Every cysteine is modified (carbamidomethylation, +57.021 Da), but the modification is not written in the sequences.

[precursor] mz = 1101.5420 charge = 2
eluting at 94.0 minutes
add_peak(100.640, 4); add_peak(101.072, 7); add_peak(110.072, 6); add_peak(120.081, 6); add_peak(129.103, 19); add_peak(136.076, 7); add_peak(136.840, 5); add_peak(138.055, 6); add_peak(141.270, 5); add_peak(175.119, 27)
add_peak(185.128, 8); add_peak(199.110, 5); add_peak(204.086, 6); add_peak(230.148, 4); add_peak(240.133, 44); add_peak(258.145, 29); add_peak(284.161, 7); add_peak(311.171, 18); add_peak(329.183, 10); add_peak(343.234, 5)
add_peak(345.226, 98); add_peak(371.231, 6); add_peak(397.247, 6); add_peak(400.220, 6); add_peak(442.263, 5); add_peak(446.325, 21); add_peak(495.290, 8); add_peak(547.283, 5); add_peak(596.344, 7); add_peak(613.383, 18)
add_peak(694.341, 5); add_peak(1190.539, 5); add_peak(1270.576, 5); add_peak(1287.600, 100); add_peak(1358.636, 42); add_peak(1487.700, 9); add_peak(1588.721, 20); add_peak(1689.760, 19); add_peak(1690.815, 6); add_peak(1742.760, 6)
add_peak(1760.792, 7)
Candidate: GSLLAATTEAPGEYFFSDGIR
How sure: 99%
Modifications: none
Calculated monoisotopic mass: 2201.0641 Da
Mass error: +2.4 ppm
Species: Homo sapiens
Fragment matches: 120.081 imm. F, 136.076 imm. Y, 175.119 y1+, 185.128 int LA, 230.148 a3+, 240.133 b3-H2O+, 258.145 b3+, 343.234 a4+, 345.226 y3+, 371.231 b4+, 442.263 b5+, 495.290 b6-H2O+, 547.283 y5+, 596.344 b7-H2O+, 694.341 y6+, 1190.539 y10+, 1270.576 y11-NH3+, 1287.600 y11+, 1358.636 y12+, 1487.700 y13+, 1588.721 y14+, 1689.760 y15+, 1760.792 y16+

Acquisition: This one is from Homo sapiens. Recorded for this sample: material: colon tissue; method: LC-MS/MS, Q Exactive HF. Fragmentation used: HCD.